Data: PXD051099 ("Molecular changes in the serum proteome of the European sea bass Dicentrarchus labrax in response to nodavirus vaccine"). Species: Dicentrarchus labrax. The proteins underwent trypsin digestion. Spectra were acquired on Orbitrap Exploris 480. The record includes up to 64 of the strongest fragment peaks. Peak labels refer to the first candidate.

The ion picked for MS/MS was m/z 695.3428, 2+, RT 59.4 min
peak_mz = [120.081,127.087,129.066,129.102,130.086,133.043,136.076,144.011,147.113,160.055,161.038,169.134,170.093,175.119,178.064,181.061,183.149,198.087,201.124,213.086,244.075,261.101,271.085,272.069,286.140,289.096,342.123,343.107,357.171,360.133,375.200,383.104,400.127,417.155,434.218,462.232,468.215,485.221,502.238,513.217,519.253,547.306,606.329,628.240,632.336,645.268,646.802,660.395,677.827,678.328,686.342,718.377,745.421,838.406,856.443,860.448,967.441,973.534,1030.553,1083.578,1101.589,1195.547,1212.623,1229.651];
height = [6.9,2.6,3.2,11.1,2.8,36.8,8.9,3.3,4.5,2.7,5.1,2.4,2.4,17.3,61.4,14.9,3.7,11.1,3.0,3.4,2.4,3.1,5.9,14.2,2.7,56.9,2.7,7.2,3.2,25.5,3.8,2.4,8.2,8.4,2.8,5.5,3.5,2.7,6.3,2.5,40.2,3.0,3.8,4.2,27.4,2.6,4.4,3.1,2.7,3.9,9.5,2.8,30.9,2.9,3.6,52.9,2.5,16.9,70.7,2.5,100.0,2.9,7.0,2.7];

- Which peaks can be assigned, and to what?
  129.066 [AG internal]; 133.043 [a_1]; 175.119 [y_1]; 261.101 [a_2]; 271.085 [b_2-H2O]; 272.069 [b_2-NH3]; 286.140 [GLD internal]; 289.096 [b_2]; 342.123 [b_3-H2O]; 343.107 [b_3-NH3]; 360.133 [b_3]; 375.200 [y_3]; 400.127 [b_4-NH3]; 417.155 [b_4]; 462.232 [y_4]; 513.217 [b_5-NH3]; 519.253 [y_5]; 606.329 [y_12-H2O++]; 628.240 [b_6-NH3]; 632.336 [y_6]; 645.268 [b_6]; 686.342 [prec-H2O++]; 745.421 [y_7]; 860.448 [y_8]; 973.534 [y_9]; 1030.553 [y_10]; 1083.578 [y_11-H2O]; 1101.589 [y_11]; 1212.623 [y_12-NH3]; 1229.651 [y_12]

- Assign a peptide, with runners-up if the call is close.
  C(cam)QAGLDLLGSAER - secure

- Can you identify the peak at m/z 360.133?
  At m/z 360.133 the ion is b_3, which denotes the first 3 residues (CQA), charge 1+.